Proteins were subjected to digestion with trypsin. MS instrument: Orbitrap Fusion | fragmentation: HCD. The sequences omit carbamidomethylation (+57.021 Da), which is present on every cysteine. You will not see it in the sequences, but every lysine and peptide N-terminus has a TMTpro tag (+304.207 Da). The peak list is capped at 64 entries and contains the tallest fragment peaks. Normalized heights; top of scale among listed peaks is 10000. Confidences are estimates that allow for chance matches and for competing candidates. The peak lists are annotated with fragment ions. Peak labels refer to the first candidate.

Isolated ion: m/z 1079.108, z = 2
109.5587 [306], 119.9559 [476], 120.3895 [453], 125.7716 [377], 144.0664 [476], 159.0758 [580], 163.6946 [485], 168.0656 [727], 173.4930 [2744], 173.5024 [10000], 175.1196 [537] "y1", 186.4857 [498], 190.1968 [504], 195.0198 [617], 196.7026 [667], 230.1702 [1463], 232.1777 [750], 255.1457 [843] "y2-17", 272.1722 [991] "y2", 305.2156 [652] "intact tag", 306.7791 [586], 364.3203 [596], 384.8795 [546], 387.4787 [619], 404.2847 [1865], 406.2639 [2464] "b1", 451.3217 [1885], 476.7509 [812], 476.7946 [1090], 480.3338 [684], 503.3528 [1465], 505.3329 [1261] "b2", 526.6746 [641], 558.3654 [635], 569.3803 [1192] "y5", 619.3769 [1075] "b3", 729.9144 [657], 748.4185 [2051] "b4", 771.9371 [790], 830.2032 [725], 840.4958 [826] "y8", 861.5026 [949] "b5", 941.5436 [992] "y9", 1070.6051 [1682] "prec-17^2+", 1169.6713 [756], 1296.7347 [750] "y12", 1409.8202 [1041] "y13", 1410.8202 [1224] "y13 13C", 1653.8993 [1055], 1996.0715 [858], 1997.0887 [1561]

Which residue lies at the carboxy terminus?
R, arginine.

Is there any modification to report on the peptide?
None.

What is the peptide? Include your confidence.
TVNELQNLTAAEVVVPR
Conf.: good

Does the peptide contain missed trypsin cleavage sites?
The peptide contains none.